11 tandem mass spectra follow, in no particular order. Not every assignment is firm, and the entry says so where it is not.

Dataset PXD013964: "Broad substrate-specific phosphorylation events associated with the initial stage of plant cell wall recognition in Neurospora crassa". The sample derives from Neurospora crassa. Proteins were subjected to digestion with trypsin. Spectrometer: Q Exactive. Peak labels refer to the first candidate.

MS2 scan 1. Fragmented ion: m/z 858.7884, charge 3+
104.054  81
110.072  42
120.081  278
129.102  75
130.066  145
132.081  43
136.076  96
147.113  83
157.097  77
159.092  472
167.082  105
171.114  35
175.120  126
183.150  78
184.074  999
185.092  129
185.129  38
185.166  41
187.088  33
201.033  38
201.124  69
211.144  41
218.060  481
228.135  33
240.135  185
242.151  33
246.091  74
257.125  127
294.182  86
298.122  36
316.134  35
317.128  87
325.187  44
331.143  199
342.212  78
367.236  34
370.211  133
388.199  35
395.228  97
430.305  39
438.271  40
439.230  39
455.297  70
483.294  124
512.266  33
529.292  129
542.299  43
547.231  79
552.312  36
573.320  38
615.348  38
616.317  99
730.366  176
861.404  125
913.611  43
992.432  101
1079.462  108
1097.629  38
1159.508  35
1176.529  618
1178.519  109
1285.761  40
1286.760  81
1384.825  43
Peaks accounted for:
| m/z | ion |
|---|---|
| 175.120 | y(1) +R |
| 529.292 | y(4) +PAW |
| 616.317 | y(5) +S |
| 730.366 | y(6) +N |
| 861.404 | y(7) +M |
| 992.432 | y(8) +M |
| 1079.462 | y(9) +S |
| 1176.529 | y(10) +P |
| 171.114 | b(2) +LG |
| 228.135 | b(3) +G |
| 370.211 | b(5) +AA |
| 483.294 | b(6) +I |
| 1097.629 | b(12) |
| 512.266 | y(4)-NH3 |
| 1159.508 | y(10)-NH3 |
| 342.212 | a(5) |
| 455.297 | a(6) |
| 257.125 | internal GGAA |
| 298.122 | internal PSM-H2O |
| 316.134 | internal PSM |
| 104.054 | imm(M) |
| 120.081 | imm(F) |
| 159.092 | imm(W) |
Proposed sequence: LGGAAILSPIFGWLPSMMNSPAWR with an M+2 precursor [0.99]
Mods: none

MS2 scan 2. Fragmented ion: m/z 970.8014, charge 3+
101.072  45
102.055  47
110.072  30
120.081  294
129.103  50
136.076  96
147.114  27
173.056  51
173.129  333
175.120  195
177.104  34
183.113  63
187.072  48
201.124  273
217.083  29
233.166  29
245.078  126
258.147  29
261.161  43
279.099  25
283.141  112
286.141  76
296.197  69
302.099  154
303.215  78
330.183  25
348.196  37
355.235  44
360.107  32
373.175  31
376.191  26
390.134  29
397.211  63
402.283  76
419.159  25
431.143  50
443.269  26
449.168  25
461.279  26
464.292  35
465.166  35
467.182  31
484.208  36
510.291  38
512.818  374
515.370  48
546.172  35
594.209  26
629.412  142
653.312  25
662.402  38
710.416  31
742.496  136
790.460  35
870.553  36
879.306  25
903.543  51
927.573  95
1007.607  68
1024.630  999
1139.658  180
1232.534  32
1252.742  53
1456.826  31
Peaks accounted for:
| m/z | ion |
|---|---|
| 175.120 | y(1) +R |
| 303.215 | y(2) +K |
| 402.283 | y(3) +V |
| 515.370 | y(4) +L |
| 629.412 | y(5) +N |
| 742.496 | y(6) +I |
| 870.553 | y(7) +Q |
| 927.573 | y(8) +G |
| 464.292 | y(8) 2+ |
| 1024.630 | y(9) +P |
| 512.818 | y(9) 2+ |
| 1139.658 | y(10) +D |
| 1252.742 | y(11) +I |
| 1456.826 | y(13) +GF |
| 201.124 | b(2) +IS |
| 1007.607 | y(9)-NH3 |
| 183.113 | b(2)-H2O |
| 296.197 | b(3)-H2O |
| 173.129 | a(2) |
| 173.056 | internal GD |
| 187.072 | internal DA |
| 217.083 | internal DE-CO |
| 233.166 | internal FI-CO |
| 245.078 | internal DE |
| 258.147 | internal SIG |
| 261.161 | internal FI |
| 279.099 | internal YD |
| 283.141 | internal PGQ |
| 286.141 | internal IGD |
| 302.099 | internal GDE |
| 360.107 | internal DED |
| 373.175 | internal SIGD |
| 376.191 | internal FID |
| 431.143 | internal DADE |
| 449.168 | internal DEGF |
| 465.166 | internal GDEY |
| 101.072 | imm(Q) |
| 102.055 | imm(E) |
| 120.081 | imm(F) |
| 136.076 | imm(Y) |
Proposed sequence: ISIGDEYDADEDEGFIDPGQINLVKR with an M+2 precursor [0.99]
Mods: none

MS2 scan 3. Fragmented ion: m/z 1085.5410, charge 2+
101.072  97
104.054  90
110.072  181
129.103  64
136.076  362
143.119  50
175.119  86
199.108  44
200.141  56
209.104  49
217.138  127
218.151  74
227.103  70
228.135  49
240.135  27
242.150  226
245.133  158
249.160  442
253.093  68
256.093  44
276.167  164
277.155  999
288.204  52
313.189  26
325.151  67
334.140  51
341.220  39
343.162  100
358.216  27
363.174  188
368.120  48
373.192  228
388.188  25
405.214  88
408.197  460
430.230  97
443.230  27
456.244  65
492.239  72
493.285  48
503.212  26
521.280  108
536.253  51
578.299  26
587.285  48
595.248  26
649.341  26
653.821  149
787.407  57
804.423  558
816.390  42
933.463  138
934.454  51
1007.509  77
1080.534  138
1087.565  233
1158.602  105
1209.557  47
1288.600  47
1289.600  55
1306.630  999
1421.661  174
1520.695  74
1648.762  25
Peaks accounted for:
| m/z | ion |
|---|---|
| 175.119 | y(1) +R |
| 276.167 | y(2) +T |
| 405.214 | y(3) +E |
| 492.239 | y(4) +S |
| 804.423 | y(7) +PSK |
| 933.463 | y(8) +E |
| 1080.534 | y(9) +F |
| 1209.557 | y(10) +E |
| 1306.630 | y(11) +P |
| 653.821 | y(11) 2+ |
| 1421.661 | y(12) +D |
| 1648.762 | y(14) +QV |
| 277.155 | b(2) +YL |
| 408.197 | b(3) +M |
| 521.280 | b(4) +L |
| 649.341 | b(5) +Q |
| 388.188 | y(3)-NH3 |
| 787.407 | y(7)-NH3 |
| 1288.600 | y(11)-H2O |
| 1289.600 | y(11)-NH3 |
| 816.390 | y(14)-NH3 2+ |
| 249.160 | a(2) |
| 493.285 | a(4) |
| 199.108 | internal PE-CO |
| 200.141 | internal QV-CO |
| 217.138 | internal LM-CO |
| 227.103 | internal PE |
| 228.135 | internal QV |
| 242.150 | internal LQ |
| 245.133 | internal LM |
| 313.189 | internal PSK |
| 341.220 | internal LQV |
| 343.162 | internal QVD |
| 358.216 | internal LML |
| 373.192 | internal MLQ |
| 456.244 | internal LQVD |
| 503.212 | internal PEFE |
| 101.072 | imm(Q) |
| 104.054 | imm(M) |
| 136.076 | imm(Y) |
Proposed sequence: YLMLQVDPEFEPSKSETR with an M+1 precursor [0.99]
Mods: none

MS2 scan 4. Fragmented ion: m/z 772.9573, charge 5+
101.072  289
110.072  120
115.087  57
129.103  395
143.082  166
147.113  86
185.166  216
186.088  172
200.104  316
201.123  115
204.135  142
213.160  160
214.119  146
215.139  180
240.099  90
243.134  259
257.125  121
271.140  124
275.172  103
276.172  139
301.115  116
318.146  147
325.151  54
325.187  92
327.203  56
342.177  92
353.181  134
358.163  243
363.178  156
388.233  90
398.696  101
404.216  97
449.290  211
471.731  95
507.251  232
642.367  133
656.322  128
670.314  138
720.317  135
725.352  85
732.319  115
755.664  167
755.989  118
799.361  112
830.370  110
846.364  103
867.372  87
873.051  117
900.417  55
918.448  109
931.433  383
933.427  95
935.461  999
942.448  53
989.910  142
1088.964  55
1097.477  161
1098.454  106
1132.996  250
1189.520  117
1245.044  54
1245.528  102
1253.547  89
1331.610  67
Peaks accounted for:
| m/z | ion |
|---|---|
| 147.113 | y(1) +K |
| 204.135 | y(2) +G |
| 275.172 | y(3) +A |
| 404.216 | y(4) +E |
| 670.314 | y(6) +HE |
| 799.361 | y(7) +E |
| 720.317 | y(13) 2+ |
| 846.364 | y(15) 2+ +HD |
| 989.910 | y(18) 2+ +SAE |
| 1097.477 | y(20) 2+ +SQ |
| 1132.996 | y(21) 2+ +A |
| 755.664 | y(21) 3+ |
| 1189.520 | y(22) 2+ +L |
| 1253.547 | y(23) 2+ +Q |
| 243.134 | b(2) +IE |
| 358.163 | b(3) +D |
| 656.322 | b(6) +LNA |
| 942.448 | b(9) +SAQ |
| 129.103 | y(1)-H2O |
| 1088.964 | y(20)-NH3 2+ |
| 1245.044 | y(23)-NH3 2+ |
| 725.352 | b(7)-H2O |
| 215.139 | a(2) |
| 214.119 | internal AAA |
| 271.140 | internal AQA |
| 342.177 | internal AQAA |
| 101.072 | imm(Q) |
| 110.072 | imm(H) |
Proposed sequence: IEDLNASAQAAAAQQLASQSAEHDHAGHTHEHEEAGK with an M+1 precursor [0.80]; IEDLNASAQAAAAQ[Deamidated]QLASQSAEHDHAGHTHEHEEAGK [0.05]

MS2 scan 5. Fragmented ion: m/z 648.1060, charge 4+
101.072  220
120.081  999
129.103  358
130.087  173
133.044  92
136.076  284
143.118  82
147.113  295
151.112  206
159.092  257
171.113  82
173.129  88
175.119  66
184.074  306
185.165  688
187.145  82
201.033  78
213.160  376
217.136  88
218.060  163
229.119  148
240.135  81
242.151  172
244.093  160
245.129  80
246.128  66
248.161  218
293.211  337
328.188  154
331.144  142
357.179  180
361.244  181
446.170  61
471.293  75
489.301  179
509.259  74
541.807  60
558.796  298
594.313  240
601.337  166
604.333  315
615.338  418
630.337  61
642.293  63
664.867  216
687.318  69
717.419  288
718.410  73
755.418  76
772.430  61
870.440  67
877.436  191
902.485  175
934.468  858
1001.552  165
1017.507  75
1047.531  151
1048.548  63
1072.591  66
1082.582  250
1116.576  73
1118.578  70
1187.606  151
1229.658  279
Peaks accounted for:
| m/z | ion |
|---|---|
| 147.113 | y(1) +K |
| 248.161 | y(2) +T |
| 361.244 | y(3) +I |
| 489.301 | y(4) +Q |
| 604.333 | y(5) +D |
| 717.419 | y(6) +L |
| 877.436 | y(7) +C[Carbamidomethyl] |
| 934.468 | y(8) +G |
| 1047.531 | y(9) +I |
| 1118.578 | y(10) +A |
| 213.160 | b(2) +VL |
| 328.188 | b(3) +D |
| 1082.582 | b(10) |
| 541.807 | b(10) 2+ |
| 1229.658 | b(11) +F |
| 615.338 | b(11) 2+ |
| 664.867 | b(12) 2+ +V |
| 129.103 | y(1)-H2O |
| 130.087 | y(1)-NH3 |
| 471.293 | y(4)-H2O |
| 185.165 | a(2) |
| 143.118 | internal LG-CO |
| 171.113 | internal LG |
| 217.136 | internal PF-CO |
| 218.060 | internal GC[Carbamidomethyl] |
| 229.119 | internal LD |
| 242.151 | internal QI |
| 244.093 | internal DQ |
| 245.129 | internal PF |
| 331.144 | internal IGC[Carbamidomethyl] |
| 357.179 | internal LDQ |
| 446.170 | internal GC[Carbamidomethyl]LD |
| 101.072 | imm(Q) |
| 120.081 | imm(F) |
| 133.044 | imm(C(cam)) |
Proposed sequence: VLDPSRPFLGFVAAAIGC[Carbamidomethyl]LDQITK with an M+1 precursor [0.99]
Mods: carbamidomethylation on C18

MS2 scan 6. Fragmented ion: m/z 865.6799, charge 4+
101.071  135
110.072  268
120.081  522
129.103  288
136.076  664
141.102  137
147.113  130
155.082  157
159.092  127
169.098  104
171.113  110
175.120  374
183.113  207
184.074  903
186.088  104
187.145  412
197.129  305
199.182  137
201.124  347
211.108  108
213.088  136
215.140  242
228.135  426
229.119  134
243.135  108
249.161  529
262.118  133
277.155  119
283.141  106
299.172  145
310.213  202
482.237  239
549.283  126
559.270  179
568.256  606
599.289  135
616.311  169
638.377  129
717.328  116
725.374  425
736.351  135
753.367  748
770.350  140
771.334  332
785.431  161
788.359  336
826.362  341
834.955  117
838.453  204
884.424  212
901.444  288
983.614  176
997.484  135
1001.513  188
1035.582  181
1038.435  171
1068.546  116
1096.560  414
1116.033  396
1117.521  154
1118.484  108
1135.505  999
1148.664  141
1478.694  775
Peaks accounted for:
| m/z | ion |
|---|---|
| 175.120 | y(1) +R |
| 482.237 | y(4) +GYS |
| 826.362 | y(7) +QSE |
| 1135.505 | y(10) +PPD |
| 568.256 | y(10) 2+ |
| 1478.694 | y(13) +PFV |
| 1116.033 | y(20) 2+ |
| 228.135 | b(2) +LN |
| 299.172 | b(3) +A |
| 717.328 | b(7) |
| 788.359 | b(8) +A |
| 901.444 | b(9) +L |
| 1118.484 | y(10)-NH3 |
| 211.108 | b(2)-NH3 |
| 770.350 | b(8)-H2O |
| 771.334 | b(8)-NH3 |
| 884.424 | b(9)-NH3 |
| 155.082 | internal PG |
| 186.088 | internal NA |
| 187.145 | internal IT-CO |
| 197.129 | internal VP |
| 213.088 | internal PD |
| 215.140 | internal IT |
| 616.311 | internal PGFSNL |
| 101.071 | imm(Q) |
| 110.072 | imm(H) |
| 120.081 | imm(F) |
| 136.076 | imm(Y) |
Proposed sequence: LNASAEMALITLPGFSNLHPFVPPDQSEGYSR with an M+1 precursor [0.90]
Mods: none

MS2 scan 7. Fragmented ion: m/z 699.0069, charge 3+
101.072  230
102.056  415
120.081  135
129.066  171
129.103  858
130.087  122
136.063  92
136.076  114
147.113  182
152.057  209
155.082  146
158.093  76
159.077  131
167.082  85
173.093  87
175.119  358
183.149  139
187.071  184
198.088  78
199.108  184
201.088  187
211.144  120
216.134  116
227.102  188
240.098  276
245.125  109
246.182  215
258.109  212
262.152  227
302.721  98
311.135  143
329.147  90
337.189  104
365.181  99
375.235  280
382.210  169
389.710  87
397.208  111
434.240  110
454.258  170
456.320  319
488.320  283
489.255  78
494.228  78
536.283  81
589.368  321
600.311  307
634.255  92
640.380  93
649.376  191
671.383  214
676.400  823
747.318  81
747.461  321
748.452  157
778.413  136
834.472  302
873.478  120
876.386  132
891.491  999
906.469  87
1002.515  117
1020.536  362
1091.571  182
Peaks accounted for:
| m/z | ion |
|---|---|
| 175.119 | y(1) +R |
| 262.152 | y(2) +S |
| 375.235 | y(3) +L |
| 488.320 | y(4) +L |
| 589.368 | y(5) +T |
| 676.400 | y(6) +S |
| 834.472 | y(8) +SA |
| 891.491 | y(9) +G |
| 1020.536 | y(10) +E |
| 1091.571 | y(11) +A |
| 216.134 | b(2) +KS |
| 634.255 | b(6) |
| 876.386 | b(8) +IE |
| 158.093 | y(1)-NH3 |
| 245.125 | y(2)-NH3 |
| 873.478 | y(9)-H2O |
| 1002.515 | y(10)-H2O |
| 199.108 | b(2)-NH3 |
| 382.210 | b(4)-H3PO4 |
| 536.283 | b(6)-H3PO4 |
| 649.376 | b(7)-H3PO4 |
| 778.413 | b(8)-H3PO4 |
| 389.710 | b(8)-H3PO4 2+ |
| 906.469 | b(9)-H3PO4 |
| 489.255 | b(10)-H3PO4 2+ |
| 155.082 | internal PG |
| 159.077 | internal SA |
| 173.093 | internal AE-CO |
| 187.071 | internal EG |
| 201.088 | internal AE |
| 240.098 | internal EQ-H2O |
| 258.109 | internal EQ |
| 311.135 | internal EQA-H2O |
| 329.147 | internal EQA |
| 397.208 | internal PGIE |
| 101.072 | imm(Q) |
| 102.056 | imm(E) |
Proposed sequence: KSPS[Phospho]PGIEQAEGSASTLLSR [0.95]
Mods: phosphorylation on S4

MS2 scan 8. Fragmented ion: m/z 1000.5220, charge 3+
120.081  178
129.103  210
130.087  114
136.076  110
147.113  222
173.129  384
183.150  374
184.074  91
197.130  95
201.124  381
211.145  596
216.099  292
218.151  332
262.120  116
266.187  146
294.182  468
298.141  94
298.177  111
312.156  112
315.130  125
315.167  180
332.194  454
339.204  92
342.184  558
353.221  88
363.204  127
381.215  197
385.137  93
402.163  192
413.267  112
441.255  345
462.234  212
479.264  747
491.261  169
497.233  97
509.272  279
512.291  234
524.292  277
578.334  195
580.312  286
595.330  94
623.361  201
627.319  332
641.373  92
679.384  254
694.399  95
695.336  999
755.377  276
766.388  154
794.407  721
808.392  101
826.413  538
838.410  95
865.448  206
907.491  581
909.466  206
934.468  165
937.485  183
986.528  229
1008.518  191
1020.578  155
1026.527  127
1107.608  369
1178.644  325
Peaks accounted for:
| m/z | ion |
|---|---|
| 147.113 | y(1) +K |
| 218.151 | y(2) +A |
| 332.194 | y(3) +N |
| 479.264 | y(4) +F |
| 578.334 | y(5) +V |
| 679.384 | y(6) +T |
| 794.407 | y(7) +D |
| 907.491 | y(8) +L |
| 1020.578 | y(9) +I |
| 1107.608 | y(10) +S |
| 1178.644 | y(11) +A |
| 986.528 | y(19) 2+ |
| 201.124 | b(2) +TV |
| 298.177 | b(3) +P |
| 641.373 | b(6) +IMV |
| 1026.527 | b(11) |
| 129.103 | y(1)-H2O |
| 130.087 | y(1)-NH3 |
| 315.167 | y(3)-NH3 |
| 462.234 | y(4)-NH3 |
| 524.292 | b(5)-H2O |
| 623.361 | b(6)-H2O |
| 694.399 | b(7)-H2O |
| 937.485 | b(10)-H2O |
| 1008.518 | b(11)-H2O |
| 173.129 | a(2) |
| 183.150 | internal PI-CO |
| 197.130 | internal VP |
| 211.145 | internal PI |
| 216.099 | internal SQ |
| 262.120 | internal FN |
| 294.182 | internal PPV |
| 315.130 | internal QAD |
| 342.184 | internal PIM |
| 381.215 | internal PPVS |
| 402.163 | internal SQAD |
| 441.255 | internal VPIM |
| 509.272 | internal PPVSQ |
| 512.291 | internal PIMVA |
| 580.312 | internal PPVSQA |
| 627.319 | internal PIMVAD |
| 120.081 | imm(F) |
Proposed sequence: TVPIMVADGAAPPVSQADVASILDTVFNAK with an M+2 precursor [0.95]
Mods: none

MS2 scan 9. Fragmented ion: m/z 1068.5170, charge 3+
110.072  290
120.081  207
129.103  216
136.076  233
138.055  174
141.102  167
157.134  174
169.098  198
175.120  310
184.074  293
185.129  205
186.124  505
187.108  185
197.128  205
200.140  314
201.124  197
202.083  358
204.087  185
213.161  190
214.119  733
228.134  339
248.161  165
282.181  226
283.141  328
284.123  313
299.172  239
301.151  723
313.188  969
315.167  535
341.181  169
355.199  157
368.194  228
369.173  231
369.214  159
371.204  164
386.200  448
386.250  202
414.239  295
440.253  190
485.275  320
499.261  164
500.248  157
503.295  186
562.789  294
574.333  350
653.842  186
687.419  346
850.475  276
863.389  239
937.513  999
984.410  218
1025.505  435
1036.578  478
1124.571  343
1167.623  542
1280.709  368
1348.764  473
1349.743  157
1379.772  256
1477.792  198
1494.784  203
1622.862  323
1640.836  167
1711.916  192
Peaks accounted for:
| m/z | ion |
|---|---|
| 371.204 | y(3) +HSK |
| 500.248 | y(4) +E |
| 863.389 | y(7) +SFE |
| 201.124 | b(2) +IS |
| 1025.505 | b(11) |
| 1124.571 | b(12) +V |
| 562.789 | b(12) 2+ |
| 129.103 | y(1)-H2O |
| 341.181 | b(4)-H2O |
| 653.842 | b(14)-H2O 2+ |
| 110.072 | imm(H) |
| 120.081 | imm(F) |
Proposed sequence: ISGTTGHSQGVVLSAITAAADSWESFEEHSK with an M+1 precursor [0.60]

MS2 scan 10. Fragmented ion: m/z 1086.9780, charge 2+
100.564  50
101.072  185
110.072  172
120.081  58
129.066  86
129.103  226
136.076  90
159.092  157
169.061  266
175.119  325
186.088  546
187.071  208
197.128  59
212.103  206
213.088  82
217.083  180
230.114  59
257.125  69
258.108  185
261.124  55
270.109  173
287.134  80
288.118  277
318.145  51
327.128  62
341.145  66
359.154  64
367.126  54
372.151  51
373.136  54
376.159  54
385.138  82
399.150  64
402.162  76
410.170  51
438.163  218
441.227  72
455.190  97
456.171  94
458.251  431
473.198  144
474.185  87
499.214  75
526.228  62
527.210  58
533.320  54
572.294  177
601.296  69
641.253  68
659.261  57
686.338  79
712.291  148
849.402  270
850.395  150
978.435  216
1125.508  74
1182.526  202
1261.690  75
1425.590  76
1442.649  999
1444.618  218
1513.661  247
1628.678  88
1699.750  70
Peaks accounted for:
| m/z | ion |
|---|---|
| 175.119 | y(1) +R |
| 458.251 | y(3) +PW |
| 572.294 | y(4) +N |
| 686.338 | y(5) +N |
| 849.402 | y(6) +Y |
| 978.435 | y(7) +E |
| 1125.508 | y(8) +F |
| 1182.526 | y(9) +G |
| 1442.649 | y(11) +PY |
| 1699.750 | y(14) +ADA |
| 186.088 | b(2) +GQ |
| 287.134 | b(3) +T |
| 402.162 | b(4) +D |
| 473.198 | b(5) +A |
| 659.261 | b(7) +AD |
| 441.227 | y(3)-NH3 |
| 169.061 | b(2)-NH3 |
| 270.109 | b(3)-NH3 |
| 385.138 | b(4)-NH3 |
| 455.190 | b(5)-H2O |
| 456.171 | b(5)-NH3 |
| 526.228 | b(6)-H2O |
| 527.210 | b(6)-NH3 |
| 641.253 | b(7)-H2O |
| 712.291 | b(8)-H2O |
| 187.071 | internal DA |
| 212.103 | internal NP |
| 217.083 | internal TD |
| 230.114 | internal QT |
| 258.108 | internal DAA |
| 261.124 | internal PY |
| 288.118 | internal TDA |
| 318.145 | internal PYG |
| 359.154 | internal TDAA |
| 373.136 | internal DAAD |
| 101.072 | imm(Q) |
| 120.081 | imm(F) |
| 136.076 | imm(Y) |
| 159.092 | imm(W) |
Proposed sequence: GQTDAADAPYGFEYNNPWR with an M+1 precursor [0.99]
Mods: none

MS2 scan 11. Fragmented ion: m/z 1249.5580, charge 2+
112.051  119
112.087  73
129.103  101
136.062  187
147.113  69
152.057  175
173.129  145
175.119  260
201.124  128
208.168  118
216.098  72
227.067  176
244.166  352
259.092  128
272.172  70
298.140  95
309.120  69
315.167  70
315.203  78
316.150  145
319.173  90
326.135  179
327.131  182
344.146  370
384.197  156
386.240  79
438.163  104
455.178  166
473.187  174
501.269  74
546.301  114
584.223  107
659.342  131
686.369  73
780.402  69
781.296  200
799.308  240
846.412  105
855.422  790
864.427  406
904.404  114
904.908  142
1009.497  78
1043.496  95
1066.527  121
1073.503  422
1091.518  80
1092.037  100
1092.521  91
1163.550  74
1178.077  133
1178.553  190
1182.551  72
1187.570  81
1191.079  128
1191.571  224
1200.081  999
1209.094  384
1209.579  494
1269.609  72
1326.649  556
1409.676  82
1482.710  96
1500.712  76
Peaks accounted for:
| m/z | ion |
|---|---|
| 175.119 | y(1) +R |
| 319.173 | y(3) +GS |
| 546.301 | y(6) +GGI |
| 780.402 | y(8) +AY |
| 1066.527 | y(12) |
| 1326.649 | y(14) +PY |
| 904.404 | y(18) 2+ |
| 201.124 | b(2) +TV |
| 315.167 | b(3) +N |
| 864.427 | y(9)-NH3 |
| 1409.676 | y(15)-H3PO4 |
| 855.422 | y(18)-H3PO4 2+ |
| 298.140 | b(3)-NH3 |
| 1073.503 | b(10)-H3PO4 |
| 173.129 | a(2) |
| 1200.081 | precursor-H3PO4 2+ |
| 112.087 | imm(R-NH3) |
| 904.908 | y(18) 2+ isotope |
Proposed sequence: TVNPYDGSRT[Phospho]PYGGATAYGGIGSR with an M+1 precursor [0.85]
Mods: phosphorylation on T10